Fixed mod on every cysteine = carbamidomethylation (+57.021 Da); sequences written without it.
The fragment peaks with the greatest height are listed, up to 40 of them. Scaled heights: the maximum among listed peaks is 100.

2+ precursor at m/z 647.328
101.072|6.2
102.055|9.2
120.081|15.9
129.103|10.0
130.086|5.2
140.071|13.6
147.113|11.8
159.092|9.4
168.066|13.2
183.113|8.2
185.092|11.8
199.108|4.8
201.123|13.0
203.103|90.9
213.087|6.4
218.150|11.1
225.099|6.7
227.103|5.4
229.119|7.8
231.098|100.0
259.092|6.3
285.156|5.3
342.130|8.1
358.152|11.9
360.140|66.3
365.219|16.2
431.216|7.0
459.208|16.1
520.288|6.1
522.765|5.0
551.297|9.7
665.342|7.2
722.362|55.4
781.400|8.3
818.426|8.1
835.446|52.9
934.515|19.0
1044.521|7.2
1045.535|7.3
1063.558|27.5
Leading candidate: TEEVIGNWFAK (99%)
PTMs: none; Chemical formula: C60H88N14O18; Share of listed intensity explained: 85%; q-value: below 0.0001; Protein: Oxidoreductase aldo/keto reductase family (MXAN_0678, Q1DEH7); Species: Myxococcus xanthus; Order taken from the database: T1-E2
Ions assigned: 102.055 (imm E); 120.081 (imm F); 129.103 (y1-H2O); 130.086 (y1-NH3); 147.113 (y1); 159.092 (imm W); 201.123 (y2-NH3); 203.103 (a2); 213.087 (b2-H2O); 218.150 (y2); 229.119 (internal-EV); 231.098 (b2); 259.092 (internal-EE); 285.156 (internal-IGN); 342.130 (b3-H2O); 358.152 (internal-GNW); 360.140 (b3); 365.219 (y3); 431.216 (a4); 459.208 (b4); 551.297 (y4); 665.342 (y5); 722.362 (y6); 818.426 (y7-NH3); 835.446 (y7); 934.515 (y8); 1063.558 (y9)

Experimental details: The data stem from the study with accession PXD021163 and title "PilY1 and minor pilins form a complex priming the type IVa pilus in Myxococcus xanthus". Source organism: Myxococcus xanthus DK 1622. Sample conditions: strain: DK1622 derivative. Digestion enzyme: trypsin. These spectra were measured on Q Exactive.